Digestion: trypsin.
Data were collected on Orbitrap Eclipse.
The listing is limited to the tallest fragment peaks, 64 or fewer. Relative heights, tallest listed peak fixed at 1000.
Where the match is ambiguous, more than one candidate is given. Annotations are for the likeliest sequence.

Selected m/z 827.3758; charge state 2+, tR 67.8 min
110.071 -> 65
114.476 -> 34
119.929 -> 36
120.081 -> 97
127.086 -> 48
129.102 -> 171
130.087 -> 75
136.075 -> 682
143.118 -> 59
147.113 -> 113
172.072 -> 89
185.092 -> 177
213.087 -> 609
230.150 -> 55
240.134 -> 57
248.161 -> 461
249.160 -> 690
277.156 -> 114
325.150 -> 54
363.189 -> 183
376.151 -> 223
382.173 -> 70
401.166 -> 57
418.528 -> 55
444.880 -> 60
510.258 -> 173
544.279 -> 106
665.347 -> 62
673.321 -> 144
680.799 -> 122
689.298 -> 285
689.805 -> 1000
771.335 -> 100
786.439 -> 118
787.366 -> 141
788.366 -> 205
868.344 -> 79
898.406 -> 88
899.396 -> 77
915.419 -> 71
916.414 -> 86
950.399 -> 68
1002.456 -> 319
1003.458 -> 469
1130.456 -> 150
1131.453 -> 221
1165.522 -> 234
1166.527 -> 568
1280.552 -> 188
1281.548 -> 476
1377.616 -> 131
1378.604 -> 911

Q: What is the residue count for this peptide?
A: Residue count: 13.

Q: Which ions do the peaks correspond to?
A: imm(F) at 120.08, y1-H2O at 129.10, y1-NH3 at 130.09, imm(Y) at 136.08, y1 at 147.11, y2-H2O at 230.15, y2 at 248.16, a2 at 249.16, b2 at 277.16, y3 at 363.19, internal YPD at 376.15, y4 at 510.26, y5 at 673.32, y11-NH3^2 at 680.80, y11^2 at 689.30, y6 at 787.37, y7-NH3 at 898.41, y7 at 915.42, y8 at 1002.46, y9 at 1165.52, y10 at 1280.55, y11 at 1377.62

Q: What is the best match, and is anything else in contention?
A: LYPDYSQNYFDTK (99%)